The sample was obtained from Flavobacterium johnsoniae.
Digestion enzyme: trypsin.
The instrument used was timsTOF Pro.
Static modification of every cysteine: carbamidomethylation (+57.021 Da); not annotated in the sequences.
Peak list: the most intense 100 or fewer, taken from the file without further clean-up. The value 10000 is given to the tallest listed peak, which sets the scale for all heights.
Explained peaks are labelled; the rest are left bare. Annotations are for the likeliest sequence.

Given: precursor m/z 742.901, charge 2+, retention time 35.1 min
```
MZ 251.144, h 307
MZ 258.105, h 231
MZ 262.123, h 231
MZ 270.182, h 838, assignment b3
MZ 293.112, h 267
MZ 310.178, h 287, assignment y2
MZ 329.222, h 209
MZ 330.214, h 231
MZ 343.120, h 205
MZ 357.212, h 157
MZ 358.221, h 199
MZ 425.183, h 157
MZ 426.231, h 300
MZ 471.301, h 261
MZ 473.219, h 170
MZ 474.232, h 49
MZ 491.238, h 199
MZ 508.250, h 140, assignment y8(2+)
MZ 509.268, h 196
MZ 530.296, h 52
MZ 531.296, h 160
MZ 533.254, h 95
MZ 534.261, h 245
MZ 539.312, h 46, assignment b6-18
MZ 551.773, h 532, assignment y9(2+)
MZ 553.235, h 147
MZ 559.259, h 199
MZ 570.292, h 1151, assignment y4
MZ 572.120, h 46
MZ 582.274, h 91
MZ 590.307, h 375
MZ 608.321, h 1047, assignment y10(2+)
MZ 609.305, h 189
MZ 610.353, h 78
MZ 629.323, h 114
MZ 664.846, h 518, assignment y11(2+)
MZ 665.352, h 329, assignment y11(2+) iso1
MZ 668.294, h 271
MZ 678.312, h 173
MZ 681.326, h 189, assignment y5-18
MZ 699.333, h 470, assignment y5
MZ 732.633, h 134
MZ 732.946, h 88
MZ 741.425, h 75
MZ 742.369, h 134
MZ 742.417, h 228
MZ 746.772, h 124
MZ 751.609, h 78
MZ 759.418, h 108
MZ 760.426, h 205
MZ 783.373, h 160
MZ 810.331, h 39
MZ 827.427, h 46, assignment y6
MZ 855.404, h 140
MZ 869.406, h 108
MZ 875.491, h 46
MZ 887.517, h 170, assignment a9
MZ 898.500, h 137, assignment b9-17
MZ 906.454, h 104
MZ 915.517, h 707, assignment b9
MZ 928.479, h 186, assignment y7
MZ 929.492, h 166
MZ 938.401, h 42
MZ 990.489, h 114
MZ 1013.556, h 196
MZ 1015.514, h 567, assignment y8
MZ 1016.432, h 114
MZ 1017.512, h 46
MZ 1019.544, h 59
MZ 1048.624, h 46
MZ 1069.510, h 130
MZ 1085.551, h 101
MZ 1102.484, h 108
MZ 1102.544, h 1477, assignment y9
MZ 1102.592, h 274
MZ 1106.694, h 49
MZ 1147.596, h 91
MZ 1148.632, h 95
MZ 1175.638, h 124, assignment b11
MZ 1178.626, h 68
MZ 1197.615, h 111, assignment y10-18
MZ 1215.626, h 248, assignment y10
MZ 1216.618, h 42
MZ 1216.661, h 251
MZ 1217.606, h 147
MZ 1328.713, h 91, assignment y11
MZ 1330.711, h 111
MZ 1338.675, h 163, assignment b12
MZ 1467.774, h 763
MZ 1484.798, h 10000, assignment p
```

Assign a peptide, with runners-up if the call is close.
GVIISSTKEPYYK (0.99)

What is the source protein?
NlpC/P60 family protein (SAMN05444388_101515, A0A1M5GQA4), residues 142 to 154.

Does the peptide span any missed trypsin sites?
Cleavage was missed after K8, for a total of 1.

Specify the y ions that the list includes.
y2, y4, y5, y6, y7, y8, y9, y10 and y11.

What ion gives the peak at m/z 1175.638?
The peak at m/z 1175.638 is b11: the first 11 residues (GVIISSTKEPY), charge 1+.